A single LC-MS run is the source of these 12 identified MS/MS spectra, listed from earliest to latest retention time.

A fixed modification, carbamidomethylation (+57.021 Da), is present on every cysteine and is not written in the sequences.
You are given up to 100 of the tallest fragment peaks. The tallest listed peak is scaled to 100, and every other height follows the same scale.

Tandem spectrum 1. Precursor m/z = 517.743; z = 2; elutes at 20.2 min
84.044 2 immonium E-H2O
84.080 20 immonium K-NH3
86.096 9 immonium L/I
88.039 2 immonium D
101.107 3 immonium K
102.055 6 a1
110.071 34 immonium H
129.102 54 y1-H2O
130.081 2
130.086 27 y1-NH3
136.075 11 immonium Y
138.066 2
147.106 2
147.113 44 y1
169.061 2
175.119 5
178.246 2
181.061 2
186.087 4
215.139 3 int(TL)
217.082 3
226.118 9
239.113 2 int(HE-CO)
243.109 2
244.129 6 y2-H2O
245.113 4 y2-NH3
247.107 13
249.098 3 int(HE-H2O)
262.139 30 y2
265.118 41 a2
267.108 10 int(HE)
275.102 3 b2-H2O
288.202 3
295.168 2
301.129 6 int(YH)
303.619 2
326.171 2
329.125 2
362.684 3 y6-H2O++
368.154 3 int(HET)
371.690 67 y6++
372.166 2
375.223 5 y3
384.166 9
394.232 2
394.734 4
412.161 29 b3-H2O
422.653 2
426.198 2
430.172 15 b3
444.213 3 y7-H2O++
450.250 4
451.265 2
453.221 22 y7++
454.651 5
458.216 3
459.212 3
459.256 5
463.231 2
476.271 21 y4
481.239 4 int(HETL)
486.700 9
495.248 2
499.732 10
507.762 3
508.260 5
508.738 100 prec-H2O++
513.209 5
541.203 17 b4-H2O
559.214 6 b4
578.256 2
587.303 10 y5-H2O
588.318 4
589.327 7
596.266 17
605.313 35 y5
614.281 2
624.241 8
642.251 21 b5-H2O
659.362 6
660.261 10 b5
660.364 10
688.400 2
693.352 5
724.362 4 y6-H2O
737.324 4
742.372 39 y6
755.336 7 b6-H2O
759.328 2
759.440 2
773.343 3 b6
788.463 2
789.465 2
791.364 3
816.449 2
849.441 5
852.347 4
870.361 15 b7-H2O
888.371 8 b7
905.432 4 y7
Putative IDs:
- EYHETLDK (99%)
Observed mass: 1033.471 Da

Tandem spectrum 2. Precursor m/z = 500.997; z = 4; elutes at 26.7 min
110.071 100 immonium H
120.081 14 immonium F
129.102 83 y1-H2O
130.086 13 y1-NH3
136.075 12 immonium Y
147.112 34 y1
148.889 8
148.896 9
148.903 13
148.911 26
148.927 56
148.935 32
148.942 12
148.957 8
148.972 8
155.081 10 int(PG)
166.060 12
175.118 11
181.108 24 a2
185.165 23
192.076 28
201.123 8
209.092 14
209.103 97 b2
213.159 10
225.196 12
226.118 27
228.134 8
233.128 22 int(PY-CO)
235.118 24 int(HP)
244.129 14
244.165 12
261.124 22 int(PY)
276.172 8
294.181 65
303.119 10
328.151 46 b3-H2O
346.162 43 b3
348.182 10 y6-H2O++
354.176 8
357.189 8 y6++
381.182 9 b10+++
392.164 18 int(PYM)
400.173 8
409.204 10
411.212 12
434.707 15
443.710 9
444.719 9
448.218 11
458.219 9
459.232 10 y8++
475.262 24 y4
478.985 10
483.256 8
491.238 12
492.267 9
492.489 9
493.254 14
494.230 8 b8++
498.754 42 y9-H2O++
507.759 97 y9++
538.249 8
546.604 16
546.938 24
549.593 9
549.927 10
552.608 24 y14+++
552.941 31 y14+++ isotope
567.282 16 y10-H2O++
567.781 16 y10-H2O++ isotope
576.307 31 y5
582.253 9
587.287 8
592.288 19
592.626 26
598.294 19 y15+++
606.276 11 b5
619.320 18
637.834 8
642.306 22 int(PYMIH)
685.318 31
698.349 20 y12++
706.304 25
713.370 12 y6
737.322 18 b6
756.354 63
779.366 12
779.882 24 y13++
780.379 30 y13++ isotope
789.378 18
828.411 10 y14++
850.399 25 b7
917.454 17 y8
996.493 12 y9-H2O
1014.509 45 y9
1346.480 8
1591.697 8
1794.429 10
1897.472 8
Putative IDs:
- AHHPYMIHPGFHTGDRK (99%)
Source protein: Uncharacterized protein (CUB97_08005, A0A2D3M5J7) | Observed mass: 1999.959 Da
Likely co-fragmented peptide: DKAFEDFK [z=2] - b2 244.129, y2 294.181, y3 409.204, y4 538.249, y5 685.318, b6 706.304, y6 756.354

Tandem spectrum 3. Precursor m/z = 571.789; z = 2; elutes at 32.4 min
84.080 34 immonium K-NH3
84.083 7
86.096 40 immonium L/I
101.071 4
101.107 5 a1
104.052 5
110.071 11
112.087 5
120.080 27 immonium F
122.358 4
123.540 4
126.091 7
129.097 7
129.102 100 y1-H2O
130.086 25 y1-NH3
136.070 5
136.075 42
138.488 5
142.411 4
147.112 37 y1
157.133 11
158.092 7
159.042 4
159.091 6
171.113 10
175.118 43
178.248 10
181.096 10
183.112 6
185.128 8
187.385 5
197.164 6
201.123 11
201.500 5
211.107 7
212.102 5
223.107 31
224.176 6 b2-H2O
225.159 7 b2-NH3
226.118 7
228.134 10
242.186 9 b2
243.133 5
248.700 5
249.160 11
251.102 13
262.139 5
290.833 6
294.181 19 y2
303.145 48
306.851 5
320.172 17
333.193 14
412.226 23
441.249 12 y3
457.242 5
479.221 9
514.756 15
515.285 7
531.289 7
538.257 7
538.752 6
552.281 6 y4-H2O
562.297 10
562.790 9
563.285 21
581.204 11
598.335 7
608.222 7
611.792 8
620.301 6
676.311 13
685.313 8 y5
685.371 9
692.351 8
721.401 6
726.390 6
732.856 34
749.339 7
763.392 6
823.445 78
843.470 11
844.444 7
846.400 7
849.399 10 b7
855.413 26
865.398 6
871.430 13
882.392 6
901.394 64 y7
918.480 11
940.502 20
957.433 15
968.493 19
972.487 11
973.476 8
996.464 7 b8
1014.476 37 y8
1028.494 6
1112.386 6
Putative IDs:
- KLTDDEFFK (99%)
Source protein: Glutamate mutase epsilon subunit (glmE, A0A2A6ECZ2) | Observed mass: 1141.563 Da
Likely co-fragmented peptide: YRPQFYLR [z=2] - y1 175.118, b2 320.172, y4 598.335, b5 692.351, y5 726.390, y6 823.445, b6 855.413, b7 968.493

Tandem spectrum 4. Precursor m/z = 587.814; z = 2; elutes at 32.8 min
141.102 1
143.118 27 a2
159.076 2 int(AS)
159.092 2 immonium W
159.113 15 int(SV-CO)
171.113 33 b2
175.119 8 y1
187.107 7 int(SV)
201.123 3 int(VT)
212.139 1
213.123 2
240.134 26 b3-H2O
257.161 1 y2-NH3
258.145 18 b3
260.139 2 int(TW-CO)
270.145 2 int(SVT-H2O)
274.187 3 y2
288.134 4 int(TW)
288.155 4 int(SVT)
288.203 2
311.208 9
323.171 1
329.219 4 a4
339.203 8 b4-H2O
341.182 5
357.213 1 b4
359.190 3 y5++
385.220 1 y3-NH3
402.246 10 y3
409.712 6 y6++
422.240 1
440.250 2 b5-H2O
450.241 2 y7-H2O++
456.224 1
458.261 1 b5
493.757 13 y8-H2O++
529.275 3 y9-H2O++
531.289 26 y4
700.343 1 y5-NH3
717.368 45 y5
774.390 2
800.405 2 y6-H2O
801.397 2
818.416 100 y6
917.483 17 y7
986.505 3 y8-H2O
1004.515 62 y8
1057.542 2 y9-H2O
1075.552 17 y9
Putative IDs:
- VASVTWEQVR (99%)
Source protein: Large ribosomal subunit protein uL11 (rplK, A0A0H5B2V0) | Observed mass: 1173.613 Da

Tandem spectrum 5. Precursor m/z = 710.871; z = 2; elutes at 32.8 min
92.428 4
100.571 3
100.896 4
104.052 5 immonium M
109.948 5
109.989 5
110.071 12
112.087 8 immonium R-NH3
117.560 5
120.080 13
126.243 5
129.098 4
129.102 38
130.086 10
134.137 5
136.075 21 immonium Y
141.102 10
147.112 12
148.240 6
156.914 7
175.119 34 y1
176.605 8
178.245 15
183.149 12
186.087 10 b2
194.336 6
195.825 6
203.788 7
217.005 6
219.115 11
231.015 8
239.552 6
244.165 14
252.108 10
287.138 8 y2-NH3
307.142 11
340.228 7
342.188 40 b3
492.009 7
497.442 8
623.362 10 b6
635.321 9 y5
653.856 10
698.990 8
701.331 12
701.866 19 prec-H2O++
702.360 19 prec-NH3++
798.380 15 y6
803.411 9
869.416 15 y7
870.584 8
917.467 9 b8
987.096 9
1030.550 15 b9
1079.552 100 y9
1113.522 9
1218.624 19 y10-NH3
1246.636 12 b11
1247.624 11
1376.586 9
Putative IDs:
- ANRPLAYMLSER (99%)
Observed mass: 1419.727 Da

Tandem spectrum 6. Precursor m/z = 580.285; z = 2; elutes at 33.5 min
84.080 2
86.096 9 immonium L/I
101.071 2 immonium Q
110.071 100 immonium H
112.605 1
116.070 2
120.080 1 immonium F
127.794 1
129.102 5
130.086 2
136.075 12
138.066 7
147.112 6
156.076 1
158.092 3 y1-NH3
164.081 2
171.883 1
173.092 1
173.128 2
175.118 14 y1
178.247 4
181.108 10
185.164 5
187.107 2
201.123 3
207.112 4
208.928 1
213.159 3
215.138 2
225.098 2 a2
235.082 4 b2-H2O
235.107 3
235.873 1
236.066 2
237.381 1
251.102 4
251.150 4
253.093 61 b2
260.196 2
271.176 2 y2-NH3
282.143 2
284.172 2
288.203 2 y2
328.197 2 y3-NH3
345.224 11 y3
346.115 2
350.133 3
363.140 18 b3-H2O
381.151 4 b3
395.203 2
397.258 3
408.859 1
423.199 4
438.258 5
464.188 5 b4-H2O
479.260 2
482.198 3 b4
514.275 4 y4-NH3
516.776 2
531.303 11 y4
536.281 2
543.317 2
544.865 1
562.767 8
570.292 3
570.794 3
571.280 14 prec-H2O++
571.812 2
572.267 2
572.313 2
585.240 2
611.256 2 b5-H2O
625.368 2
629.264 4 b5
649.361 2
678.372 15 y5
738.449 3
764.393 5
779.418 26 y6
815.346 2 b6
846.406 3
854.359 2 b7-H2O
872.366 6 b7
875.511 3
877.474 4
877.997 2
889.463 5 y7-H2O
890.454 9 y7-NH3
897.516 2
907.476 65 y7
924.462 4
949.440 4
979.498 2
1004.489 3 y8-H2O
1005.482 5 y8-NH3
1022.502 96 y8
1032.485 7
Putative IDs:
- HDQTFWGIR (99%)
Observed mass: 1158.555 Da

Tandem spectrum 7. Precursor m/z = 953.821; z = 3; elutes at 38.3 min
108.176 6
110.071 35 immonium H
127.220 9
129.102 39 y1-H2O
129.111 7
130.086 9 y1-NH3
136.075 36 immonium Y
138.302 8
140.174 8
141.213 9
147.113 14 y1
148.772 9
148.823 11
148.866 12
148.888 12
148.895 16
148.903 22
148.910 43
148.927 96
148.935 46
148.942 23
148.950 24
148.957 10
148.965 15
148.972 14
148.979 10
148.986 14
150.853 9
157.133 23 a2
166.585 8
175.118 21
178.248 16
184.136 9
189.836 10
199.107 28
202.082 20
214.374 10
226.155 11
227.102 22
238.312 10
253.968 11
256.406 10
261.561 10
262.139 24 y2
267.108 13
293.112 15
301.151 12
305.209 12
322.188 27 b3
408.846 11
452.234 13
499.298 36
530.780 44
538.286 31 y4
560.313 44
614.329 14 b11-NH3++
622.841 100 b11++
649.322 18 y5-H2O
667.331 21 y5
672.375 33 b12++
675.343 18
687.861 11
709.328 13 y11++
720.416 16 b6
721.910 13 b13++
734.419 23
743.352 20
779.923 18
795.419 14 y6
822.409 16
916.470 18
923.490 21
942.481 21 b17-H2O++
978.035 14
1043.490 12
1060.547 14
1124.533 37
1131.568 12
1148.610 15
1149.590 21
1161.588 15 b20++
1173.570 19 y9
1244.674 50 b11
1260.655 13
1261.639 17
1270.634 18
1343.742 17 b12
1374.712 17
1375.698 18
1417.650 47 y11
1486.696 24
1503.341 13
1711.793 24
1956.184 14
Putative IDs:
- ALHEIRPIQADVVDENTYKEYLDK (90%)
Source protein: tRNA (Adenosine(37)-N6)-threonylcarbamoyltransferase complex dimerization subunit type 1 TsaB (tsaB, A0A246EV23) | Observed mass: 2858.441 Da

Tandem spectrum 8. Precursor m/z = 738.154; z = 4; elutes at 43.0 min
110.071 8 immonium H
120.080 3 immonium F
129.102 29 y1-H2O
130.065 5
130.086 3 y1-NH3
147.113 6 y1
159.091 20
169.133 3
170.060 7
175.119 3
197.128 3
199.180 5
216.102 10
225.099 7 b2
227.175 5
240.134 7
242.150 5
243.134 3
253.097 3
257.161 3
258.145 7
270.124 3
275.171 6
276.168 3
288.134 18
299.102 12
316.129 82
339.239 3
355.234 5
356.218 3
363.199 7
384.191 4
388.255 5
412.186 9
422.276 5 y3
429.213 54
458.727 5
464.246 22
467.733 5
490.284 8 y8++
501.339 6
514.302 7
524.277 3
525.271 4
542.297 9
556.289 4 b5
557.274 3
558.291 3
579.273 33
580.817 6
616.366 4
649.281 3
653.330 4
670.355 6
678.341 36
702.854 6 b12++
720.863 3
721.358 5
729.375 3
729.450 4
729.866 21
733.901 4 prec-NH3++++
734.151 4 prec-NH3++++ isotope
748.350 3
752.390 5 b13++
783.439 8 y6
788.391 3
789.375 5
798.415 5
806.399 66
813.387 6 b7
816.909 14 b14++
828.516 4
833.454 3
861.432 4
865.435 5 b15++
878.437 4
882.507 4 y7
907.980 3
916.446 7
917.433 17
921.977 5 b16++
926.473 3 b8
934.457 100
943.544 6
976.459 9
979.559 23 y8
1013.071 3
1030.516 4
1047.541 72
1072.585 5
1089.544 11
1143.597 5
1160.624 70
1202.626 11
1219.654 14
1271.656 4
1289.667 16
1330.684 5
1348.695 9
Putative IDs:
- HSAFLQEIVNHQVEPIKPVFVDFKK (90%)
Observed mass: 2948.587 Da
Likely co-fragmented peptide: KEFEDVIDIIQK [z=2] - b2 258.145, y2 275.171, y3 388.255, y4 501.339, y5 616.366, b5 649.281, y6 729.450, b6 748.350, y7 828.516, b7 861.432, y8 943.544, b8 976.459, y9 1072.585, b9 1089.544, b10 1202.626, y10 1219.654, b11 1330.684, y11 1348.695

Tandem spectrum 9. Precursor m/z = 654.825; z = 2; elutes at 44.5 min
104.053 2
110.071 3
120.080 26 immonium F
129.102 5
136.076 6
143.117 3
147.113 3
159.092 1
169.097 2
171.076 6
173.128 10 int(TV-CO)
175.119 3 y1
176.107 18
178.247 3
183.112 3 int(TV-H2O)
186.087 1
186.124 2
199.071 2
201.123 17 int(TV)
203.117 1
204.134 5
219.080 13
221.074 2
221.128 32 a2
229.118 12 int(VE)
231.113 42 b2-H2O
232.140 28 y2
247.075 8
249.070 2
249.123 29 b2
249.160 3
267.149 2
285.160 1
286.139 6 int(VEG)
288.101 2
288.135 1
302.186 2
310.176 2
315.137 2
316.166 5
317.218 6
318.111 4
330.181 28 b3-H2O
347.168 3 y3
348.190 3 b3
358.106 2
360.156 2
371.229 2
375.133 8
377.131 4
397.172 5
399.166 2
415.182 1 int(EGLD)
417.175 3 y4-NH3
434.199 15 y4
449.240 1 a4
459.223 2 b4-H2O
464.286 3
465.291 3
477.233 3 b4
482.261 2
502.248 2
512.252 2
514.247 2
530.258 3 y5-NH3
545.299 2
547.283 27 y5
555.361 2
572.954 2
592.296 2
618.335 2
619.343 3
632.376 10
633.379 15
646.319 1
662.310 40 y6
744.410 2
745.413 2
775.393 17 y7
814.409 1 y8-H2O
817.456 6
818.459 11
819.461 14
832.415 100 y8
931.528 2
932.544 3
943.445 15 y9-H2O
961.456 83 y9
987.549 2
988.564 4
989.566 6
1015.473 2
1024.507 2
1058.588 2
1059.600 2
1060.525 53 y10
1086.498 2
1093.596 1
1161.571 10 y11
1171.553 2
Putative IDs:
- FTVEGLDLSDGR (99%)
Observed mass: 1307.635 Da

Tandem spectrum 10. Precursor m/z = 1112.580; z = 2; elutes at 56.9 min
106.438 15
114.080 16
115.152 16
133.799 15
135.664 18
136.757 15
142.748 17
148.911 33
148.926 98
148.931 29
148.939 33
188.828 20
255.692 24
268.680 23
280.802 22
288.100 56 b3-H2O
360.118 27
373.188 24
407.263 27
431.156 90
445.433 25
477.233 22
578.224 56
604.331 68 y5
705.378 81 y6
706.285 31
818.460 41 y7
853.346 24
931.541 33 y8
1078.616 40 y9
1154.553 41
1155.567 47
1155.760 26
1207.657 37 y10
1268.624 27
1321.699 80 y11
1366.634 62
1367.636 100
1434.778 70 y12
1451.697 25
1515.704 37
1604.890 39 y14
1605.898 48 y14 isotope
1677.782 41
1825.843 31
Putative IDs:
- MSSLNSGIINEFLLTSELQK (90%)
Observed mass: 2223.145 Da

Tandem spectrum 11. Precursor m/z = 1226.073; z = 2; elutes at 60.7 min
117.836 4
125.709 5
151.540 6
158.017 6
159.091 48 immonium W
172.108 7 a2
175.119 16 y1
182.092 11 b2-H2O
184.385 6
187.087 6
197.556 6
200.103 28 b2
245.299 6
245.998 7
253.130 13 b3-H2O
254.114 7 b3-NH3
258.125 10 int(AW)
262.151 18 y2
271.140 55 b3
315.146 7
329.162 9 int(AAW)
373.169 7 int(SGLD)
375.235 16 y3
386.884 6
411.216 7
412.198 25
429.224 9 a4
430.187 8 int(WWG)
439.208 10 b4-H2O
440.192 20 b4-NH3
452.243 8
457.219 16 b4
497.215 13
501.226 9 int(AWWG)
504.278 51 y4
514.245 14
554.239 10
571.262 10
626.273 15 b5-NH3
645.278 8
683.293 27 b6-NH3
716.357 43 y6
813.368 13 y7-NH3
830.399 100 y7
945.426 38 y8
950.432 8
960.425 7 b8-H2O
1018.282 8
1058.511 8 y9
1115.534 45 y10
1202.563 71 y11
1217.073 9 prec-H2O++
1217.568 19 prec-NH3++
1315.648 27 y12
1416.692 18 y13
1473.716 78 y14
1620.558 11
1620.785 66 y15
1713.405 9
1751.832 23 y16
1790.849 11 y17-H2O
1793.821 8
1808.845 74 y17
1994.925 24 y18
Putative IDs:
- QAAWWGMFGTLSGLDNPDELSR (99%)
Observed mass: 2450.131 Da

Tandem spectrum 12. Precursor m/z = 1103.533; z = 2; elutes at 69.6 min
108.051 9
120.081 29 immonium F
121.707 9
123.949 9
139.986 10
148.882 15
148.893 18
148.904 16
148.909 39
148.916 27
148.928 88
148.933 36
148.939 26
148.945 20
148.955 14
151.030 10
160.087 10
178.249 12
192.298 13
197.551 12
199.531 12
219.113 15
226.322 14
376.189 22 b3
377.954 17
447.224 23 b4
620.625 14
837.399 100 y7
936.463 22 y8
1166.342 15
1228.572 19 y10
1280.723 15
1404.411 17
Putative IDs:
- DLFAFLEAAYEVPTTDFEK (90%)
Observed mass: 2205.051 Da

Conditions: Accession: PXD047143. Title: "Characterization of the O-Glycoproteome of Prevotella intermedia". Sample organism: Prevotella intermedia ATCC 25611 = DSM 20706. Experimental condition: strain: ATCC 25611. The digest was prepared with trypsin. MS instrument: Orbitrap Fusion Lumos.